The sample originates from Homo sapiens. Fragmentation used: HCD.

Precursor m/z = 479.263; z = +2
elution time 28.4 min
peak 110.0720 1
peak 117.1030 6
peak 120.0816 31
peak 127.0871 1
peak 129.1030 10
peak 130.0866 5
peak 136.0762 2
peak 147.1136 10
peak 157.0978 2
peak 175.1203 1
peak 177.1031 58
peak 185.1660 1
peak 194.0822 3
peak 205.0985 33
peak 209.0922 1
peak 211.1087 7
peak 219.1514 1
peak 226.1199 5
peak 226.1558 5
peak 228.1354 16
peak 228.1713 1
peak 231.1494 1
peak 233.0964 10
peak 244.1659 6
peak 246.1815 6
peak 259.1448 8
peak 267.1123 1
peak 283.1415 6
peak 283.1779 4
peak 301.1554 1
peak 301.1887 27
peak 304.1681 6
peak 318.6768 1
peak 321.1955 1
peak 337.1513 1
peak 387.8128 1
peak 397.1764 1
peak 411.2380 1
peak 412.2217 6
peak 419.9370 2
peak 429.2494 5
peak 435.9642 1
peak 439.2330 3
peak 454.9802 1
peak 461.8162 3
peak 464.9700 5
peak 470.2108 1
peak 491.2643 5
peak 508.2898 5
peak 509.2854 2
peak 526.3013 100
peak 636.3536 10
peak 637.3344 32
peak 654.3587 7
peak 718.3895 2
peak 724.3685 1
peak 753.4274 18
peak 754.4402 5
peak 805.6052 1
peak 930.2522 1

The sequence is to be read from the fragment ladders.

Precursor m/z = 479.263, charge = 2+, neutral mass = 956.511 Da.

y series | from C-terminus | start H2O + H+ (19.018):
y1 147.1136: +128.0958 = K
y2 244.1659: +97.0523 = P
y3 301.1887: +57.0228 = G
y4 429.2494: +128.0607 = Q
y5 526.3013: +97.0519 = P
y6 654.3587: +128.0574 = Q
y7 753.4274: +99.0687 = V
Subtract the last y ion from the whole peptide (MH+): 204.09 = possibly F + G (order not shown)

Start at 1.007 (a proton) and follow the b series from the N-terminus:
b2 205.0985: +204.0912 = possibly F + G (order not shown)
b3 304.1681: +99.0696 = V

Putting the steps together: [204.0912 Da]VQPQGPK. This is not a full sequence.

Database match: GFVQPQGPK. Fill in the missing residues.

Gap 204.0912 -> GF (204.090)
Peptide mass: 956.508 Da (calculated).

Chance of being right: 99%
Peak labels: y5 526.3013, a2 177.1031, b2 205.0985, y6-17 637.3344, immonium F 120.0816, y3 301.1887, y7 753.4274, int. VQ 228.1354, y1-18 129.1030, y1 147.1136, y6 654.3587, y4-17 412.2217, b3 304.1681, y2 244.1659, int. PQG 283.1415, y1-17 130.0866, y4 429.2494, int. QP 226.1199, y2-18 226.1558, y3-18 283.1779, y4-18 411.2380